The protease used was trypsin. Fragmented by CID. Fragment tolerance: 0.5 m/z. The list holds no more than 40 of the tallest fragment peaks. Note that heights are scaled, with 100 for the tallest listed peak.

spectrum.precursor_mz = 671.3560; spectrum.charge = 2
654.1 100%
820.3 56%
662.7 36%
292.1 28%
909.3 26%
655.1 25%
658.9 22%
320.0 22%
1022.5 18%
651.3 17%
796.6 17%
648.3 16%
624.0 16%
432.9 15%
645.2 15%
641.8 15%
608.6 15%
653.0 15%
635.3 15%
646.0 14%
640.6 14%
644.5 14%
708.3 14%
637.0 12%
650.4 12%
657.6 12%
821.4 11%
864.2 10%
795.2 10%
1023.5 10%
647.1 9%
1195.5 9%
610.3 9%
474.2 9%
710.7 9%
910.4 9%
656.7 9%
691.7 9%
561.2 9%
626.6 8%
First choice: (+57.02)-DFLNSFSTLLK (about even); D(+57.02)FLNSFSTLLK (less likely)
The doubt is over which residue is modified.
Fragment assignments, taking the likeliest candidate: 474.2 is y4, 561.2 is y5, 708.3 is y6, 795.2 is y7, 909.3 is y8, 1022.5 is y9, 320.0 is b2, 432.9 is b3, 1195.5 is b10, 292.1 is a2, 910.4 is y8 M+1, 1023.5 is y9 M+1